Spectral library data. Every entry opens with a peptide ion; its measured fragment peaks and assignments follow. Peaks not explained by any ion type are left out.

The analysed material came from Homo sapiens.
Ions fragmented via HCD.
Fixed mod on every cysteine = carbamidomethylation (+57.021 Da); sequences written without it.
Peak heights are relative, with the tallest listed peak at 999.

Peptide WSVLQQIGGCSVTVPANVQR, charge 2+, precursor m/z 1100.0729
mz:684.380 int:999 y6, mz:1344.670 int:543 y13, mz:1457.760 int:194 y14, mz:884.492 int:173 y8, mz:1070.582 int:141 y10
mz:1585.807 int:128 y15, mz:355.176 int:74 b3-18, mz:1287.666 int:70 y12, mz:742.388 int:55 b6, mz:783.439 int:47 y7
mz:373.187 int:42 b3, mz:724.370 int:41 b6-18, mz:242.151 int:41 internal LQ, mz:969.509 int:38 b9
Confidence: 99%